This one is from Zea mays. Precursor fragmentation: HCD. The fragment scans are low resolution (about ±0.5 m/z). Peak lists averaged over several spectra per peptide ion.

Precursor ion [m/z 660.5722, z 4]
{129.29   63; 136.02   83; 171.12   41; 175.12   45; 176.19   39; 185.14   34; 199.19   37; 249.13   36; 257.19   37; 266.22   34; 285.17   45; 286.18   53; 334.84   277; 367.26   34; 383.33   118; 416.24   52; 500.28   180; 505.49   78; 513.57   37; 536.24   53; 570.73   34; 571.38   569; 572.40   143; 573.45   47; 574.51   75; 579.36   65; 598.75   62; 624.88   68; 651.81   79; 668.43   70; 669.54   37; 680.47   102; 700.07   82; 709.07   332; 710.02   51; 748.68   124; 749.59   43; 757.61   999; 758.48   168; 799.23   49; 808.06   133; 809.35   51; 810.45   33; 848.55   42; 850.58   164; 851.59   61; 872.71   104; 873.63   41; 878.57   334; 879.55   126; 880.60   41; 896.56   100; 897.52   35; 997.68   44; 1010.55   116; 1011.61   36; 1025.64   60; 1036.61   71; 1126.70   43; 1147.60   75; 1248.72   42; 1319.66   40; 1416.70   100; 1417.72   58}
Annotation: 129.29 = a1, 175.12 = y1, 286.18 = b5²⁺, 334.84 = b6²⁺, 367.26 = b3-H2O, 383.33 = b7²⁺, 416.24 = y4, 500.28 = b4, 571.38 = b5, 572.40 = b5 M+1, 574.51 = y10²⁺, 579.36 = y5, 624.88 = y11²⁺, 668.43 = b6, 669.54 = b6 M+1, 680.47 = y6, 700.07 = y13-H2O²⁺, 709.07 = y13²⁺, 748.68 = y14-H2O²⁺, 757.61 = y14²⁺, 808.06 = y15²⁺, 809.35 = y7, 810.45 = y7 M+1, 850.58 = a8, 872.71 = b16²⁺, 878.57 = b8, 879.55 = b8 M+1, 896.56 = y8, 897.52 = y8 M+1, 1010.55 = y9, 1011.61 = y9 M+1, 1025.64 = b9, 1126.70 = b10, 1147.60 = y10, 1248.72 = y11, 1319.66 = y12, 1416.70 = y13, 1417.72 = y13 M+1
Ranking:
1. RPMDAPPIFTPPATHNSETYGSPR (99%)
Theoretical neutral mass: 2638.2598 Da; Share of listed intensity explained: 79%